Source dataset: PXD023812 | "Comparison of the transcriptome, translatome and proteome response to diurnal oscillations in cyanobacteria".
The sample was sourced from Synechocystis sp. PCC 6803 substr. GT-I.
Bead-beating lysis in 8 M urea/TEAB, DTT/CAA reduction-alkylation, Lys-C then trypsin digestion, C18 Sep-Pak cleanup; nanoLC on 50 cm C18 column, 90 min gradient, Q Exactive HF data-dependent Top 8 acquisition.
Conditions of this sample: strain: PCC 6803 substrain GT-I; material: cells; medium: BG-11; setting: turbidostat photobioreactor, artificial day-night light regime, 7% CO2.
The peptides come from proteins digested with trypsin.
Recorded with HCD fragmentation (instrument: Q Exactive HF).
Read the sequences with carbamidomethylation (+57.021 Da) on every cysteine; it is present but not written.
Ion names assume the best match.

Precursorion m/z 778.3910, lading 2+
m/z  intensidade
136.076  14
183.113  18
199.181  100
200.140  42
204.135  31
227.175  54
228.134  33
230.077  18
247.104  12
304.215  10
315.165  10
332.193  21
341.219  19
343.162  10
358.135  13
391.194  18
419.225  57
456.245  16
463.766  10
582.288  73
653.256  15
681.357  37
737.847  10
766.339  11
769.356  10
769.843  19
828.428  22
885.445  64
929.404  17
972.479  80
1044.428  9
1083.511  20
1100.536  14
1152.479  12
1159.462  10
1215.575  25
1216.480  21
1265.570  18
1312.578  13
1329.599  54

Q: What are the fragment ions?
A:
136.076 immonium Y
199.181 a2+
200.140 int. LN-CO
204.135 y2+
227.175 b2+
228.134 int. LN
230.077 int. ND
315.165 y3-NH3+
332.193 y3+
341.219 b3+
343.162 int. LND
358.135 int. NDQ
419.225 y4+
456.245 b4+
582.288 y5+
681.357 y6+
828.428 y7+
885.445 y8+
972.479 y9+
1083.511 y10-NH3+
1100.536 y10+
1215.575 y11+
1312.578 y12-NH3+
1329.599 y12+

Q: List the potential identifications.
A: LLNDQSGFVYSQGK
Conf.: high, 99%

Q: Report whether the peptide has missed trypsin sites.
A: None.